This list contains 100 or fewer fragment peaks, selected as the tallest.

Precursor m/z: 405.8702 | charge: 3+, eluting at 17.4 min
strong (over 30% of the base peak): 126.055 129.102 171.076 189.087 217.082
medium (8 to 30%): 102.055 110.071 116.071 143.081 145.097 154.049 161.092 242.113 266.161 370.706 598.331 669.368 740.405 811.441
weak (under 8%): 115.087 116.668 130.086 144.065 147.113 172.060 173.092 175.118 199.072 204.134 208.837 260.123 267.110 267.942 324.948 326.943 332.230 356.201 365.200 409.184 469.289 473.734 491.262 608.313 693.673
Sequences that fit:
1. SESTAAAEHKGK [secure, 99%]
Monoisotopic mass: 1214.5891 Da; Error: -0.3 ppm; Backbone bonds with an ion: 9 of 11; Protein: Phosphoenolpyruvate carboxykinase [GTP], mitochondrial (PCK2, Q16822); Protein positions: 480-491; Organism: Homo sapiens; Order not shown by the fragments: S1-E2, S3-T4
Assigned peaks:
147.113  y1
204.134  y2
332.230  y3
469.289  y4
598.331  y5
669.368  y6
740.405  y7
370.706  y7^2
811.441  y8
217.082  b2
129.102  y1-H2O
130.086  y1-NH3
491.262  y10-H2O^2
199.072  b2-H2O
189.087  a2
115.087  int(AA-CO)
143.081  int(AA)
145.097  int(TA-CO)
173.092  int(TA)
242.113  int(STA-H2O)
260.123  int(STA)
266.161  int(HK)
267.110  int(EH)
409.184  int(AAEH)
102.055  immonium E
110.071  immonium H

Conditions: The sample was taken from Homo sapiens. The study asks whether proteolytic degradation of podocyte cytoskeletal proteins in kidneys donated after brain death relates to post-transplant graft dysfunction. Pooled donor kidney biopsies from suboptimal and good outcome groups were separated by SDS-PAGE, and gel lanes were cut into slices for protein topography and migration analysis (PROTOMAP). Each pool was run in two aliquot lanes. enzyme=trypsin. Data were collected on Q Exactive HF.